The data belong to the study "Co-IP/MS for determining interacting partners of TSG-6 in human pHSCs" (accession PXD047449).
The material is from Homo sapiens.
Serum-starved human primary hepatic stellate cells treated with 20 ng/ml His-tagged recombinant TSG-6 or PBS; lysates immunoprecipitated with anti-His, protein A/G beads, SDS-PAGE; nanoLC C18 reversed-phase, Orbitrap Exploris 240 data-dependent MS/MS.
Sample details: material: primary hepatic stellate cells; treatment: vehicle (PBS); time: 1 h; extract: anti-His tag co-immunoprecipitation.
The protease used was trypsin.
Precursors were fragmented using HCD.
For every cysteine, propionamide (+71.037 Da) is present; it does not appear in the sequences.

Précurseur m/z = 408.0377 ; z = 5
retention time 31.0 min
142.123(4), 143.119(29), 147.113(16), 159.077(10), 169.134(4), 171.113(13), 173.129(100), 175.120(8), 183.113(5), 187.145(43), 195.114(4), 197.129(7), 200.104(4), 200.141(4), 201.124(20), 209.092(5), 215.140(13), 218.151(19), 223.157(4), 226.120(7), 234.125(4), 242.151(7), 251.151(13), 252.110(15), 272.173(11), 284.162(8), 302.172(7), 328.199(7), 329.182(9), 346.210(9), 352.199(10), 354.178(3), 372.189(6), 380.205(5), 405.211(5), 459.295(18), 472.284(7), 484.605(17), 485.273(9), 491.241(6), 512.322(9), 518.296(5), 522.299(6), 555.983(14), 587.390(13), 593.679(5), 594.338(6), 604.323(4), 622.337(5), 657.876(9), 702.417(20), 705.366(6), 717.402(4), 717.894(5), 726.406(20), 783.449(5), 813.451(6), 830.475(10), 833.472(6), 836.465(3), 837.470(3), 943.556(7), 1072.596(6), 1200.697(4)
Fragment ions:
143.119: a2+
147.113: y1+
159.077: internal-AS
171.113: b2+
187.145: internal-LT-CO
197.129: internal-LT-H2O
200.104: internal-QA
200.141: y2-H2O+
201.124: y2-NH3+
215.140: internal-LT
218.151: y2+
223.157: internal-LH-CO
242.151: internal-LQ
251.151: internal-LH
252.110: internal-HN
284.162: internal-SLT-H2O
302.172: internal-SLT
328.199: y3-H2O+
329.182: y3-NH3+
346.210: y3+
352.199: internal-TLH
354.178: internal-NKE-H2O
372.189: internal-NKE
380.205: internal-HNK
459.295: y4+
484.605: y12+++
485.273: internal-NKEL
522.299: y13+++
555.983: y14+++
587.390: y5+
593.679: y15+++
657.876: y11++
702.417: y6+
717.402: y12-H2O++
717.894: y12-NH3++
726.406: y12++
813.451: y7-NH3+
830.475: y7+
833.472: y14++
836.465: b8+
837.470: b15-NH3++
943.556: y8+
1072.596: y9+
1200.697: y10+
Proposed sequence: VASLTLHNKELQDKLQAK
Assignment confidence: very high
PTMs: none
Monoisotopic mass: 2035.1426 Da
Matched intensity: 69%
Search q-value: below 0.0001
Protein match: Ankycorbin (RAI14, Q9P0K7)
Position in protein: 356-373
Taxon: Homo sapiens
Neutral mass: 2035.152 Da
Residues the ladder does not order: V1-A2